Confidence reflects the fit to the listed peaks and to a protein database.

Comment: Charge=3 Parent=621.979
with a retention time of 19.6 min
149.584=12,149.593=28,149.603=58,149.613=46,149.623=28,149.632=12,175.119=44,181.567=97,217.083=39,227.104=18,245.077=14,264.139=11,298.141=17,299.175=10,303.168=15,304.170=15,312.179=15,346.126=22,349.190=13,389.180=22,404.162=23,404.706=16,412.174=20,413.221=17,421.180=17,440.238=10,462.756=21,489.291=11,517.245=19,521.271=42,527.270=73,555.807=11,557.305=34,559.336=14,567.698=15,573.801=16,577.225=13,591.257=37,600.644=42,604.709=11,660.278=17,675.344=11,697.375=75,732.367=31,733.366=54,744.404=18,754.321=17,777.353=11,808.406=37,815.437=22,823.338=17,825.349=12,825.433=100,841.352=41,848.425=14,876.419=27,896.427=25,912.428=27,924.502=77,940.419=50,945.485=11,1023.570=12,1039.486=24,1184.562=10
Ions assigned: 175.119 [y1], 264.139 [y4++], 299.175 [internal QK[+42.0106]], 312.179 [y2], 349.190 [y5++], 404.706 [y6-NH3++], 412.174 [b7-H2O++], 413.221 [y6++], 421.180 [b7++], 440.238 [y3], 462.756 [y7++], 527.270 [y4], 555.807 [y9++], 591.257 [b5], 600.644 [precursor-CH4SO+++], 697.375 [y5], 754.321 [b6], 777.353 [b7-CH4SO], 808.406 [y6-NH3], 823.338 [b7-H2O], 825.433 [y6], 841.352 [b7], 876.419 [b8-CH4SO], 912.428 [a8], 924.502 [y7], 940.419 [b8], 1023.570 [y8], 1039.486 [b9]
First choice: GRETM[+15.9949]YSVVQK[+42.0106]SQHR (confidence 0.99)
Modifications: oxidation on M5 and acetylation on K11; Molecular formula: C77H126N26O26S; Theoretical neutral mass: 1862.9057 Da; From protein: V-type proton ATPase catalytic subunit A (VMA1, P17255); Position in protein: 326-340; Precursor neutral mass: 1862.915 Da; Order taken from the database: G1-M5

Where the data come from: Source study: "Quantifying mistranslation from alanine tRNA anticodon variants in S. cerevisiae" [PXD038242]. Biological source: Saccharomyces cerevisiae. Conditions of this sample: material: cells; medium: medium lacking leucine and uracil. Digestion protease: trypsin. Acquisition: HCD on Orbitrap Eclipse.